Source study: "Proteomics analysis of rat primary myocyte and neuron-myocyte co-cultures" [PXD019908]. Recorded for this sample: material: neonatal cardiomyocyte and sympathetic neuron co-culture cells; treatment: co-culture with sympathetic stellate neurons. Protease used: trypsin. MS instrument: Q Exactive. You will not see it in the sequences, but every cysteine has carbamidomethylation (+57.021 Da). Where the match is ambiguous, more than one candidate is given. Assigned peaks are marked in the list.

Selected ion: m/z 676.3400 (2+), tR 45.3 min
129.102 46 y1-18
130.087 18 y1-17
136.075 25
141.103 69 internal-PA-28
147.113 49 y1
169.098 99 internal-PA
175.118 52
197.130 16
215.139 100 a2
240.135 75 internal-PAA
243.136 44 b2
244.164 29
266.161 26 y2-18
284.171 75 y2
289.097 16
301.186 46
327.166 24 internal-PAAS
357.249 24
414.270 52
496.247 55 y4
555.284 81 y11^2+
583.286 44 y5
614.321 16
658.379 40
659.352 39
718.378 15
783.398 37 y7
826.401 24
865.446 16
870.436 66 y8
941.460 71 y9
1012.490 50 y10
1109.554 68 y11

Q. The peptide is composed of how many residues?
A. Peptide length = 13 residues.

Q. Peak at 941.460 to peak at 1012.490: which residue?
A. Observed 71.030, residue mass 71.037, matched to alanine (A).

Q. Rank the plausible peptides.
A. LEPAASSLSPDHK [high, 90%]

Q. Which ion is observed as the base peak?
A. Ion: a2. m/z: 215.139. Corresponds to the first 2 residues (LE), charge 1+, minus CO.

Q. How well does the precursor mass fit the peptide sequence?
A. m/z calculated: 676.3462. Resulting error: -9.2 ppm.